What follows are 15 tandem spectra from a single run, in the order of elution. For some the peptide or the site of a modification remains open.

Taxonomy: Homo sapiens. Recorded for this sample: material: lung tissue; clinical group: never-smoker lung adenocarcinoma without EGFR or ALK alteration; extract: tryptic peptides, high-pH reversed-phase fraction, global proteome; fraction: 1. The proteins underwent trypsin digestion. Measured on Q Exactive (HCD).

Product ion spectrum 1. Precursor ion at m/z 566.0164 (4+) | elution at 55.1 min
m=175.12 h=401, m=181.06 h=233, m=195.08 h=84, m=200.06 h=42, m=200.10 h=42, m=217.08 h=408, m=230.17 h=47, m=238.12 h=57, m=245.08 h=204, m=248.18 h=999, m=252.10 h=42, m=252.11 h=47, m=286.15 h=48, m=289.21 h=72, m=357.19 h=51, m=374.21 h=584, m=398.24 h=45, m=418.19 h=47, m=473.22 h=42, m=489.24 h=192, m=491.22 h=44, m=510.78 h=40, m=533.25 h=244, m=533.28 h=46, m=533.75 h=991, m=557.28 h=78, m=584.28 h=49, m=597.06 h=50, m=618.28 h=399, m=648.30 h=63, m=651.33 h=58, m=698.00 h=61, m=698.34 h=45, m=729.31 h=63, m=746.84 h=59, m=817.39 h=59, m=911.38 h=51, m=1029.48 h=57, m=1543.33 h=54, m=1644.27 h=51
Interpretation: [TMT6plex]-DENQSINHQM[Oxidation]AQEDAQR with an M+2 precursor, 0.90
Chemical formula: C86[13C]4H144N29[15N]O36S | Matched intensity: 30% | Species: Homo sapiens | Residues whose order the peaks leave open: D1-H8, Q9-M10, A11-Q12, A15-Q16
Peaks accounted for: {"175.12": "y1", "230.17": "tag ion", "286.15": "y2-NH3", "357.19": "y3-NH3", "374.21": "y3", "489.24": "y4", "584.28": "b8²⁺", "618.28": "y5", "729.31": "y6-NH3", "817.39": "y7"}

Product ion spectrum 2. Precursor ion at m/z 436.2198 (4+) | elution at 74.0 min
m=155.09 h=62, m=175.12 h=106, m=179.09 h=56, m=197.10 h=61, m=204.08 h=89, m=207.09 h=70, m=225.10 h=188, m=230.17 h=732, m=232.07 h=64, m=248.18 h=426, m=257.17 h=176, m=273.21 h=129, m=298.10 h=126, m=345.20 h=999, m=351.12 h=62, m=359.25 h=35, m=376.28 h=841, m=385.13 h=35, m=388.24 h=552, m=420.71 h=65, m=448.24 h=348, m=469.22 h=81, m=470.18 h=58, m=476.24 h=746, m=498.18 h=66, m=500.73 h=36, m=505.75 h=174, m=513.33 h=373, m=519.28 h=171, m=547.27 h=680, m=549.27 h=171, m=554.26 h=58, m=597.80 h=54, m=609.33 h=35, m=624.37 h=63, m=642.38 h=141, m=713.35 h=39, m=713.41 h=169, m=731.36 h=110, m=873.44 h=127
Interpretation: [TMT6plex]-DMAPSHC[Carbamidomethyl]AEHK[TMT6plex] with an M+1 precursor, 0.99
Chemical formula: C67[13C]8H119N19[15N]2O22S2 | Matched intensity: 80% | Species: Homo sapiens | Residues whose order the peaks leave open: none
Peaks accounted for: {"197.10": "internal SH-CO", "204.08": "internal C[Carbamidomethyl]A-CO", "207.09": "internal SH-H2O", "225.10": "internal SH", "230.17": "tag ion", "232.07": "internal C[Carbamidomethyl]A", "257.17": "y2²⁺", "298.10": "internal HC[Carbamidomethyl]", "345.20": "b1", "359.25": "y1-NH3", "376.28": "y1", "385.13": "internal SHC[Carbamidomethyl]", "448.24": "a2", "476.24": "b2", "498.18": "internal HC[Carbamidomethyl]AE", "505.75": "y6²⁺", "513.33": "y2", "519.28": "a3", "547.27": "b3", "549.27": "y7²⁺", "597.80": "y8²⁺", "624.37": "y3-H2O", "642.38": "y3", "713.35": "b5-H2O", "713.41": "y4", "731.36": "b5", "873.44": "y5"}

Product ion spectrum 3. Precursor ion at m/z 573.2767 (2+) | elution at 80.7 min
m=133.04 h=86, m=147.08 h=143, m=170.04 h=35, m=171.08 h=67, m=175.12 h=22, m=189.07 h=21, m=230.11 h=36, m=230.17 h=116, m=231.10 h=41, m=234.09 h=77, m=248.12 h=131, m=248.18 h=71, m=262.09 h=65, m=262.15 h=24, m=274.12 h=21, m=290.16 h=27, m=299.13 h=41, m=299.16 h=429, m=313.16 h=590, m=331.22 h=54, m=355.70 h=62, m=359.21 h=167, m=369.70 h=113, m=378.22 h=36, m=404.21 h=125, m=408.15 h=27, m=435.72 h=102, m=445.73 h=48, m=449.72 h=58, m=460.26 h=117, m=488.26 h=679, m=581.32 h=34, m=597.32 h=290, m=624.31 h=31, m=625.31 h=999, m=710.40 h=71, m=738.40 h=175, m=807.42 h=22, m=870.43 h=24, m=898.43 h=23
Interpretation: [TMT6plex]-EEHLC[Carbamidomethyl]TQ, 0.99
Chemical formula: C44[13C]4H77N12[15N]O17S | Matched intensity: 66% | Species: Homo sapiens | Residues whose order the peaks leave open: none
Peaks accounted for: {"133.04": "imm(C(cam))", "147.08": "y1", "230.11": "y2-H2O", "230.17": "tag ion", "231.10": "y2-NH3", "234.09": "internal C[Carbamidomethyl]T-CO", "248.12": "y2", "262.09": "internal C[Carbamidomethyl]T", "274.12": "internal LC[Carbamidomethyl]", "331.22": "a1", "359.21": "b1", "369.70": "b4²⁺", "408.15": "y3", "449.72": "b5²⁺", "460.26": "a2", "488.26": "b2", "597.32": "a3", "625.31": "b3", "710.40": "a4", "738.40": "b4", "870.43": "a5", "898.43": "b5"}

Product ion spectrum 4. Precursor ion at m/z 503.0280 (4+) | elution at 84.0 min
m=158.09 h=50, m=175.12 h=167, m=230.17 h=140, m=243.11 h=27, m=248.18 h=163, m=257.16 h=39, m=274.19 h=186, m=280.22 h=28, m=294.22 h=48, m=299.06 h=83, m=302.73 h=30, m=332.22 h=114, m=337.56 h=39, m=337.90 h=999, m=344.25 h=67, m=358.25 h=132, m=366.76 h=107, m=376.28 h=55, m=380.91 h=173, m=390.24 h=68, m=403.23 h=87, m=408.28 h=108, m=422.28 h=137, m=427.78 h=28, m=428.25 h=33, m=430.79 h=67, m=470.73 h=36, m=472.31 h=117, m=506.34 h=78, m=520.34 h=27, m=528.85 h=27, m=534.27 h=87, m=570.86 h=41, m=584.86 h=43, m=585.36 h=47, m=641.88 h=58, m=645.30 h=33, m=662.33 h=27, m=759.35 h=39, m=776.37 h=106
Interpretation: [TMT6plex]-K[TMT6plex]QQM[Oxidation]LENQMEVR with an M+1 precursor, 0.90
Chemical formula: C78[13C]8H148N22[15N]2O26S2 | Matched intensity: 32% | Species: Homo sapiens | Residues whose order the peaks leave open: M4-E6
Peaks accounted for: {"158.09": "y1-NH3", "175.12": "y1", "230.17": "tag ion", "257.16": "y2-NH3", "274.19": "y2", "294.22": "b1²⁺", "358.25": "b2²⁺", "403.23": "y3", "422.28": "b3²⁺", "534.27": "y4", "645.30": "y5-NH3", "662.33": "y5", "759.35": "y6-NH3", "776.37": "y6"}

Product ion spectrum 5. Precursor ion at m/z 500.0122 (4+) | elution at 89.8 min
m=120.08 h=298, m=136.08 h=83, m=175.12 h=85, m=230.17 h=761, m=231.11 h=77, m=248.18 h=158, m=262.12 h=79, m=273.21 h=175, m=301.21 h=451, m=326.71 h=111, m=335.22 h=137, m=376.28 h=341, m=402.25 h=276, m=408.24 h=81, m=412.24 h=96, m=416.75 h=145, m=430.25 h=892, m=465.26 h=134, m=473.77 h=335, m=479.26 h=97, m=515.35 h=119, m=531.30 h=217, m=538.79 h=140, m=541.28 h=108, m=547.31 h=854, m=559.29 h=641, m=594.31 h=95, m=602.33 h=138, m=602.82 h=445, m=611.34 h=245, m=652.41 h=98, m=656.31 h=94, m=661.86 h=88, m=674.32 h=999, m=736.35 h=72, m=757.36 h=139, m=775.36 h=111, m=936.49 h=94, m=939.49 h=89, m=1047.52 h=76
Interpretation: [TMT6plex]-AEEDTQFNYHRK[TMT6plex] with an M+1 precursor, 0.99
Chemical formula: C82[13C]8H136N22[15N]2O27 | Matched intensity: 90% | Species: Homo sapiens | Residues whose order the peaks leave open: H10-R11
Peaks accounted for: {"120.08": "imm(F)", "136.08": "imm(Y)", "230.17": "tag ion", "262.12": "internal FN", "273.21": "a1", "301.21": "b1", "326.71": "y3-NH3²⁺", "335.22": "y3²⁺", "376.28": "y1", "402.25": "a2", "408.24": "y4-NH3²⁺", "412.24": "b2-H2O", "416.75": "y4²⁺", "430.25": "b2", "465.26": "y5-NH3²⁺", "473.77": "y5²⁺", "515.35": "y2-NH3", "531.30": "a3", "538.79": "y6-NH3²⁺", "541.28": "b3-H2O", "547.31": "y6²⁺", "559.29": "b3", "602.82": "y7-NH3²⁺", "611.34": "y7²⁺", "652.41": "y3-NH3", "656.31": "b4-H2O", "661.86": "y8²⁺", "674.32": "b4", "757.36": "b5-H2O", "775.36": "b5"}

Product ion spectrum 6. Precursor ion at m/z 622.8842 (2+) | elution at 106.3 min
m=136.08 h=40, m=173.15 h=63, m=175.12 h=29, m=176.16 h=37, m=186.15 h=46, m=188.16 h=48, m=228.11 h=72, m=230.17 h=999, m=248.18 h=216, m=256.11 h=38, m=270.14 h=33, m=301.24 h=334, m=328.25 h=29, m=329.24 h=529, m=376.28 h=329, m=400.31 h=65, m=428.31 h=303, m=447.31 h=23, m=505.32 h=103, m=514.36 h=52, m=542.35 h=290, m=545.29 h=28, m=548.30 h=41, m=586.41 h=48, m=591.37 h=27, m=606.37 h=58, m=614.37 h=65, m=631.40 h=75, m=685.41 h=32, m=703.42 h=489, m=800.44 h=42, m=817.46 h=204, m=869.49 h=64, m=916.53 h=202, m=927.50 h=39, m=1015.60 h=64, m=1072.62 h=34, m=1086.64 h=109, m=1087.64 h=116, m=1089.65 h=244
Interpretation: [TMT6plex]-VVNPTQ[Deamidated]K[TMT6plex], 0.99
Chemical formula: C50[13C]8H99N11[15N]2O16 | Matched intensity: 74% | Residues whose order the peaks leave open: none
Peaks accounted for: {"230.17": "tag ion", "301.24": "a1", "329.24": "b1", "376.28": "y1", "400.31": "a2", "428.31": "b2", "505.32": "y2", "514.36": "a3", "542.35": "b3", "606.37": "y3", "614.37": "p-NH3²⁺", "685.41": "y4-H2O", "703.42": "y4", "800.44": "y5-NH3", "817.46": "y5", "869.49": "b6", "916.53": "y6"}

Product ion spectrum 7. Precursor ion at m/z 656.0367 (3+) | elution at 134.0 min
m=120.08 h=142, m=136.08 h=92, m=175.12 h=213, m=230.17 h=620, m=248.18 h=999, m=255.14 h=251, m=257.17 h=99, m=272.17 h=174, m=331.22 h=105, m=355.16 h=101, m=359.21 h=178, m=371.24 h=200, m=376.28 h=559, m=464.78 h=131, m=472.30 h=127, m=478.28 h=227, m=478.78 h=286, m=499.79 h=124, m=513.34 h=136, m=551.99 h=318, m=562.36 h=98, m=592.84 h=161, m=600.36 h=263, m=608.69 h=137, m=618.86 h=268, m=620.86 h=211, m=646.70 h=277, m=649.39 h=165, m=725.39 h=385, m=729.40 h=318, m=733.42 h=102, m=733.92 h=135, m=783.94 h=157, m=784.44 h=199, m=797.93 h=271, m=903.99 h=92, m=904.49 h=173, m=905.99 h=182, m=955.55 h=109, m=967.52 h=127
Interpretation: [TMT6plex]-ELQEIRLEPQEVPR with an M+1 precursor, 0.99
Chemical formula: C83[13C]4H146N23[15N]O27 | Matched intensity: 47% | Species: Homo sapiens | Residues whose order the peaks leave open: I5-R6, L7-E8, P9-Q10
Peaks accounted for: {"175.12": "y1", "230.17": "tag ion", "255.14": "y2-NH3", "272.17": "y2", "331.22": "a1", "355.16": "internal EPQ", "359.21": "b1", "371.24": "y3", "472.30": "b2", "499.79": "b6²⁺", "600.36": "b3", "618.86": "y10²⁺", "620.86": "b8²⁺", "725.39": "y6", "729.40": "b4", "733.42": "b10²⁺", "733.92": "b10²⁺ 13C", "797.93": "b11²⁺", "967.52": "y8"}

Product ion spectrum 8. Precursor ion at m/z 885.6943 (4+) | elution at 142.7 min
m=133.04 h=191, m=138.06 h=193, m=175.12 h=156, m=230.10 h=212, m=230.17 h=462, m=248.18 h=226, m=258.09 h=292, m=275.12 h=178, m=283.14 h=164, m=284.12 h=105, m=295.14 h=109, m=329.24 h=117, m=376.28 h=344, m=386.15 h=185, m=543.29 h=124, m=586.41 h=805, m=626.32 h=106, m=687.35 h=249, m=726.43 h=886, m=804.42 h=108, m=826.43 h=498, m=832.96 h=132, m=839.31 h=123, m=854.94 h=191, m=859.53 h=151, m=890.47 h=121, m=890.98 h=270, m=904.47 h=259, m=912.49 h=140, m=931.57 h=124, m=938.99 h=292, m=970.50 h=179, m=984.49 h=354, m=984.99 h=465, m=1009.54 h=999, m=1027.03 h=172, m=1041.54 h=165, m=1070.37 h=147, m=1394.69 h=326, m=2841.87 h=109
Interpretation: [TMT6plex]-VNEDTM[Oxidation]ELIRGPDGVC[Carbamidomethyl]IPC[Carbamidomethyl]QPGEPGQLVGR with an M+1 precursor, 0.55
Peaks accounted for: {"133.04": "imm(C(cam))", "175.12": "y1", "230.17": "tag ion", "283.14": "internal QPG", "284.12": "internal PGE", "329.24": "b1", "386.15": "internal PC[Carbamidomethyl]Q", "687.35": "b4", "726.43": "y7", "912.49": "y9", "1009.54": "y10", "1394.69": "y13"}

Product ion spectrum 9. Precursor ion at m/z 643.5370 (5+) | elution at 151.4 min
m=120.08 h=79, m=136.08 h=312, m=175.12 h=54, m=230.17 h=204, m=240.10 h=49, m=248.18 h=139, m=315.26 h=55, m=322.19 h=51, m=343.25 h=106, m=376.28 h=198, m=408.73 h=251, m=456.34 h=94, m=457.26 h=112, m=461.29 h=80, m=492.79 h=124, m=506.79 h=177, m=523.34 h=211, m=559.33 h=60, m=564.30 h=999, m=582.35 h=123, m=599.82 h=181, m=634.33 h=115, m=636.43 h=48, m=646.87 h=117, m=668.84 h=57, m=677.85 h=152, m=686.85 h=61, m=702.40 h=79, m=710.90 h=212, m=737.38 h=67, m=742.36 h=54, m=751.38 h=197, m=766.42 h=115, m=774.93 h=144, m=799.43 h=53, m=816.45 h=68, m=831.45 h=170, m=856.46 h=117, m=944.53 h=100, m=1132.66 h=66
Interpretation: [TMT6plex]-RQTSGGPVDASSEYQQELERELFK[TMT6plex] with an M+1 precursor, 0.99
Chemical formula: C133[13C]8H224N36[15N]2O47 | Matched intensity: 79% | Species: Homo sapiens | Residues whose order the peaks leave open: R1-G6, L18-E19, R20-E21
Peaks accounted for: {"120.08": "imm(F)", "136.08": "imm(Y)", "230.17": "tag ion", "376.28": "y1", "408.73": "b6²⁺", "457.26": "b7²⁺", "461.29": "y5²⁺", "506.79": "b8²⁺", "523.34": "y2", "564.30": "b9²⁺", "582.35": "y7²⁺", "599.82": "b10²⁺", "634.33": "b11-H2O²⁺", "636.43": "y3", "646.87": "y8²⁺", "677.85": "b12-H2O²⁺", "686.85": "b12²⁺", "702.40": "y9-NH3²⁺", "710.90": "y9²⁺", "742.36": "b13-H2O²⁺", "751.38": "b13²⁺", "766.42": "y10-NH3²⁺", "774.93": "y10²⁺", "799.43": "b6-NH3", "816.45": "b6", "856.46": "y11²⁺"}

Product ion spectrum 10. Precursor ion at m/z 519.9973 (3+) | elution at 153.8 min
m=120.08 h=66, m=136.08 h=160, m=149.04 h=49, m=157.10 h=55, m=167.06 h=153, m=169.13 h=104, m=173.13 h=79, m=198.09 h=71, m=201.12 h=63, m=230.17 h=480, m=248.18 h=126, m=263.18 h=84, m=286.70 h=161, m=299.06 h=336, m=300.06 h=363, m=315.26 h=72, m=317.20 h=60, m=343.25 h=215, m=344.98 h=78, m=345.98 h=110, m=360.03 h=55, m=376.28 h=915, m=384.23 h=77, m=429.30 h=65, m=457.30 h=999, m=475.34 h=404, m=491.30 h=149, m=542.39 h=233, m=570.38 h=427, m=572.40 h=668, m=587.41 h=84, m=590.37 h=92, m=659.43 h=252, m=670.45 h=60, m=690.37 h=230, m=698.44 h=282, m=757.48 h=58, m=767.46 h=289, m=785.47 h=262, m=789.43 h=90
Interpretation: [TMT6plex]-LNIQSLSPVK[TMT6plex] with an M+1 precursor, 0.99
Chemical formula: C65[13C]8H127N15[15N]2O19 | Matched intensity: 70% | Species: Homo sapiens | Residues whose order the peaks leave open: none
Peaks accounted for: {"173.13": "internal SL-CO", "201.12": "internal SL", "230.17": "tag ion", "286.70": "y3²⁺", "315.26": "a1", "343.25": "b1", "376.28": "y1", "429.30": "a2", "457.30": "b2", "475.34": "y2", "542.39": "a3", "570.38": "b3", "572.40": "y3", "659.43": "y4", "670.45": "a4", "698.44": "b4", "757.48": "a5", "767.46": "b5-H2O", "785.47": "b5"}

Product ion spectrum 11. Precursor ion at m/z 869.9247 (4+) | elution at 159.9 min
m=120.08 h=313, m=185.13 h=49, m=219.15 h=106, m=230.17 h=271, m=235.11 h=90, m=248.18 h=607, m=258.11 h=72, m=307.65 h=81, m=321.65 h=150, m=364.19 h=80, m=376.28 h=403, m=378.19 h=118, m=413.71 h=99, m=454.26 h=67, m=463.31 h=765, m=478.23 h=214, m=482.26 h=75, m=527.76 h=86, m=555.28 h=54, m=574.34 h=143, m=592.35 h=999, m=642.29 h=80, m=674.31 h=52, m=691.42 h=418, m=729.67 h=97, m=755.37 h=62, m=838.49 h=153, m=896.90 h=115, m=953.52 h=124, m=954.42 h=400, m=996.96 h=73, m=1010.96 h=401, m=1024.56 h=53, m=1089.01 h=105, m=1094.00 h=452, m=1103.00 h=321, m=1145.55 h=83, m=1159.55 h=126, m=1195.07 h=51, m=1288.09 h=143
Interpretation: [TMT6plex]-S[Formyl]HC[Carbamidomethyl]IAEVENDEM[Oxidation]PADLPSLAADFVESK[TMT6plex], 0.65; [TMT6plex]-S[Formyl]HC[Carbamidomethyl]IAEVENDEMPADLP[Oxidation]SLAADFVESK[TMT6plex], 0.10; [TMT6plex]-S[Formyl]HC[Carbamidomethyl]IAEVENDEMP[Oxidation]ADLPSLAADFVESK[TMT6plex], 0.10
The fragments leave the site open.
Species: Homo sapiens
Peaks accounted for, taking the likeliest candidate: {"120.08": "imm(F)", "185.13": "internal IA", "230.17": "tag ion", "258.11": "internal AAD", "321.65": "b3²⁺", "376.28": "y1", "378.19": "b4²⁺", "413.71": "b5²⁺", "454.26": "a2", "463.31": "y2", "478.23": "b6²⁺", "482.26": "b2", "527.76": "b7²⁺", "555.28": "internal PSLAAD", "574.34": "y3-H2O", "592.35": "y3", "642.29": "b3", "691.42": "y4", "755.37": "b4", "838.49": "y5", "953.52": "y6", "1024.56": "y7"}

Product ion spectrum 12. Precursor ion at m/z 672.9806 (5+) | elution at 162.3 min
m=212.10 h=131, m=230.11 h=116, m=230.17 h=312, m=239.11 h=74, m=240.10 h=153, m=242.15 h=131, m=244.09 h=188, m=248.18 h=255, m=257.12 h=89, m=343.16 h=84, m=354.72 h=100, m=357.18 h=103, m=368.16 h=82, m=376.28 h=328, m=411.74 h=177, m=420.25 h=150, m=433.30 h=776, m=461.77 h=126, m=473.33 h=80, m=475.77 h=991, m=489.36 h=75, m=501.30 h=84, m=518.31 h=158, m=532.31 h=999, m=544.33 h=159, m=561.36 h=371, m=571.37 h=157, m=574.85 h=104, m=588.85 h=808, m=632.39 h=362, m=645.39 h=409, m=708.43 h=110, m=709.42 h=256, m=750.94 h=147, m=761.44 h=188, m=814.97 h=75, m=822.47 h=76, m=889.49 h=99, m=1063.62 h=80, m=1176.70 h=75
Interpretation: [TMT6plex]-EVLHNQLLLQTQLVDQLQQQEAQGK[TMT6plex] with an M+1 precursor, 0.98
Chemical formula: C141[13C]8H249N39[15N]2O46 | Matched intensity: 85% | Species: Homo sapiens | Residues whose order the peaks leave open: E1-L3, T11-Q19
Peaks accounted for: {"212.10": "internal QT-H2O", "230.11": "internal QT", "230.17": "tag ion", "242.15": "internal QL", "244.09": "internal DQ", "257.12": "internal QQ", "343.16": "internal VDQ", "354.72": "b4²⁺", "357.18": "internal DQL", "376.28": "y1", "411.74": "b5²⁺", "433.30": "y2", "475.77": "b6²⁺", "532.31": "b7²⁺", "544.33": "y3-NH3", "561.36": "y3", "571.37": "b3", "588.85": "b8²⁺", "632.39": "y4", "645.39": "b9²⁺", "708.43": "b4", "709.42": "b10²⁺", "750.94": "b11-H2O²⁺", "761.44": "y5", "814.97": "b12-H2O²⁺", "822.47": "b5", "889.49": "y6", "1063.62": "b7", "1176.70": "b8"}

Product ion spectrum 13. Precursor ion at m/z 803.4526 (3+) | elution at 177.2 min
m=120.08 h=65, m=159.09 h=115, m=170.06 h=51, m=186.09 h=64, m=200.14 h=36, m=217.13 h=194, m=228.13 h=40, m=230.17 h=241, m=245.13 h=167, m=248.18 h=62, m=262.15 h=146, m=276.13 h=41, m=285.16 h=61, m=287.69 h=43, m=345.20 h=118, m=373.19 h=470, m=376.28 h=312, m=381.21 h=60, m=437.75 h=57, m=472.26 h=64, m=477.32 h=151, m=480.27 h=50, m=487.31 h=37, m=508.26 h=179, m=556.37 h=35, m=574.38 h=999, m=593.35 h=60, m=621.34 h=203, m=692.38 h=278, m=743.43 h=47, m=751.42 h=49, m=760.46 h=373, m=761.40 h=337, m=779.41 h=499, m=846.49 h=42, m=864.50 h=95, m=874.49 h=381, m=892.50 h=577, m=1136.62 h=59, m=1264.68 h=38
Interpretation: [TMT6plex]-DYIASLPFQVANVWPTK[TMT6plex] with an M+1 precursor, 0.98
Chemical formula: C109[13C]8H177N23[15N]2O29 | Matched intensity: 93% | Species: Homo sapiens | Residues whose order the peaks leave open: P7-F8, V10-V13
Peaks accounted for: {"120.08": "imm(F)", "159.09": "imm(W)", "186.09": "internal AN", "200.14": "internal QV-CO", "217.13": "internal PF-CO", "228.13": "internal QV", "230.17": "tag ion", "245.13": "internal PF", "276.13": "internal FQ", "285.16": "internal VAN", "287.69": "y3²⁺", "345.20": "b1", "373.19": "internal PFQ", "376.28": "y1", "472.26": "internal PFQV", "477.32": "y2", "480.27": "a2", "508.26": "b2", "556.37": "y3-H2O", "574.38": "y3", "593.35": "a3", "621.34": "b3", "692.38": "b4", "743.43": "y4-NH3", "751.42": "a5", "760.46": "y4", "761.40": "b5-H2O", "779.41": "b5", "864.50": "a6", "874.49": "b6-H2O", "892.50": "b6", "1136.62": "b8", "1264.68": "b9"}

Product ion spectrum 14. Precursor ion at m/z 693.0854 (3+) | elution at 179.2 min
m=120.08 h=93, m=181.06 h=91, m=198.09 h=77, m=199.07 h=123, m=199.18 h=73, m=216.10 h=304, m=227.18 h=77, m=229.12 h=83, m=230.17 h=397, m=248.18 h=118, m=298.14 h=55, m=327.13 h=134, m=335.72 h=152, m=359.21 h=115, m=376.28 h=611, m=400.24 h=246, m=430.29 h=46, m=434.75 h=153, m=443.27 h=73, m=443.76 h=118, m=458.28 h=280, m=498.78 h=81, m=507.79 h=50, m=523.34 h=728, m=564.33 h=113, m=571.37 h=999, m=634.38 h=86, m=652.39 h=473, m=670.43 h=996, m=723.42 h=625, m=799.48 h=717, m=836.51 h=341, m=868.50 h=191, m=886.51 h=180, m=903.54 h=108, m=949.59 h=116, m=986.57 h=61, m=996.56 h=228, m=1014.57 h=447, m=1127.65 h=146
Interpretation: [TMT6plex]-EVLVESQLLLAEFK[TMT6plex] with an M+1 precursor, 0.99
Chemical formula: C91[13C]8H164N18[15N]2O27 | Matched intensity: 84% | Species: Homo sapiens | Residues whose order the peaks leave open: none
Peaks accounted for: {"120.08": "imm(F)", "198.09": "internal SQ-H2O", "199.18": "internal LL-CO", "216.10": "internal SQ", "227.18": "internal LL", "229.12": "internal VE", "230.17": "tag ion", "359.21": "b1", "376.28": "y1", "430.29": "a2", "458.28": "b2", "523.34": "y2", "571.37": "b3", "634.38": "y3-H2O", "652.39": "y3", "670.43": "b4", "723.42": "y4", "799.48": "b5", "836.51": "y5", "868.50": "b6-H2O", "886.51": "b6", "949.59": "y6", "986.57": "a7", "996.56": "b7-H2O", "1014.57": "b7", "1127.65": "b8"}

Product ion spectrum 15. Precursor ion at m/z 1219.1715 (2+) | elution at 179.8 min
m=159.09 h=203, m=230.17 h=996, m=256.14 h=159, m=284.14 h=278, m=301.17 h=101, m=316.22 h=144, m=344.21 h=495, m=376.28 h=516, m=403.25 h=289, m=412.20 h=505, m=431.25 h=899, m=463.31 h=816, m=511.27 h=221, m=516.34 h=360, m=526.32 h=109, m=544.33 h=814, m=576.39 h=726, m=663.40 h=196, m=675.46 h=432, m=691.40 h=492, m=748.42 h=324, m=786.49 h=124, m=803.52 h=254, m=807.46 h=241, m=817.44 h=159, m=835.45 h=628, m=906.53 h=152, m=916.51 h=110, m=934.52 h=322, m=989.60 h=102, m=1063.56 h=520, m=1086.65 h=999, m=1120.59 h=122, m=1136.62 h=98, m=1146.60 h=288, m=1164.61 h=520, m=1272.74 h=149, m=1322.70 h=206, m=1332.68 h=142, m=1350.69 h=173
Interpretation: [TMT6plex]-NSLFGSVETWPWQVLSK[TMT6plex] with an M+1 precursor, 0.99
Chemical formula: C109[13C]8H176N24[15N]2O30 | Matched intensity: 98% | Species: Homo sapiens | Residues whose order the peaks leave open: none
Peaks accounted for: {"159.09": "imm(W)", "230.17": "tag ion", "256.14": "internal WP-CO", "284.14": "internal WP", "316.22": "a1", "344.21": "b1", "376.28": "y1", "403.25": "a2", "412.20": "internal PWQ", "431.25": "b2", "463.31": "y2", "511.27": "internal PWQV", "516.34": "a3", "526.32": "b3-H2O", "544.33": "b3", "576.39": "y3", "663.40": "a4", "675.46": "y4", "691.40": "b4", "748.42": "b5", "786.49": "y5-NH3", "803.52": "y5", "807.46": "a6", "817.44": "b6-H2O", "835.45": "b6", "906.53": "a7", "916.51": "b7-H2O", "934.52": "b7", "989.60": "y6", "1063.56": "b8", "1086.65": "y7", "1136.62": "a9", "1146.60": "b9-H2O", "1164.61": "b9", "1272.74": "y8", "1322.70": "a10", "1332.68": "b10-H2O", "1350.69": "b10"}